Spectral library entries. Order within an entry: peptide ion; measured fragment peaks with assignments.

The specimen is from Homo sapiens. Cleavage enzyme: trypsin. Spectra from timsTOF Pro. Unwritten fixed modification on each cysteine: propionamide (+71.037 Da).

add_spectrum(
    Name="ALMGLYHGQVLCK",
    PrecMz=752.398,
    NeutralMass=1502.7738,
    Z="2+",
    data=[(152.874,2),(271.146,2),(288.131,2),(302.158,2),(321.158,16,"y2"),(346.196,2),(373.198,7),(394.184,2),(394.220,3),(402.179,2),(422.220,3,"b8^2"),(434.231,3),(444.226,2),(458.279,12),(486.210,3,"int YHGQ"),(507.308,3),(509.765,4,"y8^2"),(510.267,5,"y8^2 13C"),(533.312,10,"y4"),(535.306,7),(535.766,3,"b10^2"),(536.255,2),(543.302,2),(557.315,2),(585.272,3),(585.288,2),(592.325,2,"b11^2"),(599.293,2),(643.824,3),(651.826,2,"y11-17^2"),(658.334,3),(662.371,3),(698.355,3),(718.391,29,"y6"),(727.382,2),(744.876,2),(755.388,2),(759.417,3),(786.401,2,"b7"),(787.400,4),(843.424,3,"b8"),(844.423,4),(855.457,30,"y7"),(860.433,2),(886.420,7),(944.492,3),(971.481,3,"b9"),(972.480,5),(999.539,3),(1000.495,3),(1018.510,12,"y8"),(1042.529,3),(1070.547,4,"b10"),(1072.540,6),(1131.588,3),(1131.605,4,"y9"),(1175.559,3),(1183.640,6,"b11"),(1184.621,7),(1188.618,38,"y10"),(1319.656,30,"y11"),(1432.735,10,"y12"),(1485.768,7),(1503.785,100,"p")]
)
Certainty: 99%

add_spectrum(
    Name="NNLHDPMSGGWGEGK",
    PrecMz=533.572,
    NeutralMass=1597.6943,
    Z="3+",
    data=[(297.638,9,"b5^2"),(365.671,7),(366.181,15,"int LHD"),(373.682,22),(390.202,29,"y4"),(402.247,22),(436.527,7),(479.239,8,"b4"),(480.223,9,"int NLHD"),(490.247,12),(497.740,8),(501.235,13),(514.147,8),(516.270,12),(542.250,7),(560.211,18),(567.249,8),(576.280,27,"y5"),(577.234,22,"b5-17"),(577.262,9),(588.313,33),(589.358,12),(590.742,8),(594.264,33,"b5"),(594.285,8),(594.791,8),(626.321,8),(629.267,11,"y12^2"),(632.277,8),(633.304,66,"y6"),(633.753,8),(636.293,7),(642.312,7),(657.261,11),(674.289,30,"b6-17"),(682.390,8),(686.316,9),(690.320,90,"y7"),(697.288,7),(717.352,7),(728.337,40),(735.381,49),(745.366,11),(747.358,12),(753.348,7),(757.336,9),(759.341,12,"y8-18"),(777.354,100,"y8"),(794.370,9),(822.362,11,"b7"),(832.372,8),(872.435,12),(908.395,9,"y9"),(962.400,9),(987.431,8,"y10-18"),(1005.448,17,"y10"),(1023.423,7,"b10"),(1188.582,16),(1282.526,28),(1351.646,40),(1363.572,11),(1383.579,83),(1564.678,11),(1599.770,67)]
)
Certainty: 99%

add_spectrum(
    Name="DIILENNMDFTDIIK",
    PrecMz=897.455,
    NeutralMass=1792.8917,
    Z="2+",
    data=[(229.120,4,"b2"),(244.094,3),(342.202,18,"b3"),(357.174,4,"int LEN"),(455.286,7,"b4"),(470.261,4,"int ILEN"),(483.261,3),(488.309,3,"y4"),(502.228,3),(505.259,3),(511.256,3),(520.250,5),(536.268,3),(548.247,7),(553.300,16),(585.332,3),(605.295,4),(633.326,4),(652.294,6),(661.332,5),(679.279,3),(690.396,3),(711.318,3),(718.352,6,"y12-17^2"),(723.330,3),(733.388,3),(736.422,7,"y6"),(738.278,5),(775.391,4),(783.399,5,"y13^2"),(795.386,6,"b7-17"),(801.415,4),(812.402,5),(814.403,4),(831.449,14),(832.420,6),(841.408,3),(846.447,4),(851.449,14,"y7"),(854.365,4),(944.516,8),(982.498,3,"y8"),(983.486,3),(1057.615,6),(1058.587,3),(1096.532,5,"y9"),(1097.536,9),(1131.475,8),(1132.528,6),(1142.669,3),(1210.571,8,"y10"),(1212.581,3),(1262.667,3),(1317.695,4),(1339.619,16,"y11"),(1382.679,7),(1452.705,31,"y12"),(1531.735,3),(1565.803,8,"y13"),(1575.744,4),(1703.752,7),(1774.869,10),(1792.855,100),(1796.811,4)]
)
Certainty: 99%

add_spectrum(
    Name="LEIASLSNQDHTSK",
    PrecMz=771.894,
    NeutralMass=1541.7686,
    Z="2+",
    data=[(243.136,16,"b2"),(244.144,10),(268.204,9),(269.150,6),(314.176,9),(339.174,10),(355.204,5),(356.222,29,"b3"),(356.239,9),(365.186,7),(383.192,6),(397.179,9),(401.199,7),(410.251,5),(428.258,9),(461.236,6),(472.255,16,"y4"),(474.260,8),(478.266,6),(482.238,8),(514.283,7,"b5"),(539.320,6),(565.198,7),(585.786,9),(585.820,12),(588.273,7),(594.281,8,"y11^2"),(594.791,8),(609.355,8,"b6-18"),(610.368,7),(645.288,12),(650.991,11),(665.274,6),(668.603,9),(672.392,7),(684.849,9),(685.285,7),(688.832,9),(699.322,7),(715.347,47,"y6"),(747.891,7),(753.874,6),(763.377,8,"p-17^2"),(764.902,13),(796.337,7),(829.396,15,"y7"),(830.377,14),(881.376,6),(916.405,68,"y8"),(918.443,6),(918.743,8),(966.458,7),(1029.497,19,"y9"),(1029.523,6),(1071.500,5),(1116.520,70,"y10"),(1119.535,8),(1187.543,14),(1187.578,8,"y11"),(1189.563,31),(1209.620,8),(1300.649,60,"y12"),(1367.637,7),(1542.780,100,"p")]
)
Certainty: 99%